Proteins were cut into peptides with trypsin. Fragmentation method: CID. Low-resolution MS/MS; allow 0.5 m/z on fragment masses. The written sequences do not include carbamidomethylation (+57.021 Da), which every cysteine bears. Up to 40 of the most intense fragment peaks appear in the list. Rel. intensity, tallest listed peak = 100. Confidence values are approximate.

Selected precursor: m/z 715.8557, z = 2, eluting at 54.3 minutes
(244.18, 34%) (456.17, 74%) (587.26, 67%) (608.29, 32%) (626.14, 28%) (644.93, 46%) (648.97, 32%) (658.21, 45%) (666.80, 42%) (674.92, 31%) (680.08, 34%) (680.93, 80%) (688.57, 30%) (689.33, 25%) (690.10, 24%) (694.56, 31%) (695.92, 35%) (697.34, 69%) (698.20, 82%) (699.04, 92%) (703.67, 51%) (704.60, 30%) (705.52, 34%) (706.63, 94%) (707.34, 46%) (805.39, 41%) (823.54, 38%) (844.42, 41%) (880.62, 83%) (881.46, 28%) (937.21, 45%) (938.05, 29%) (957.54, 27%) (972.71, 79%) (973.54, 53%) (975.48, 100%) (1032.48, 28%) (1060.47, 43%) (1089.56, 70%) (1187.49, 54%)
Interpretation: AAAGAGGGLFAMPDPK
Assignment confidence: secure, 99%
Runners-up: -
Molecular formula: C63H99N17O19S | Precursor error: -3.9 ppm | Observed mass: 1429.697 Da
Ion assignments: y2 = 244.18; b7 or y4 = 456.17; y5 = 587.26; b9-H2O = 608.29; b9 = 626.14; y14²⁺ = 644.93; y6 = 658.21; prec-H2O²⁺ = 706.63; y7 = 805.39; b11 = 844.42; b12-H2O or y9-H2O = 957.54; y9 = 975.48; y10 = 1032.48; y11 = 1089.56; b14 = 1187.49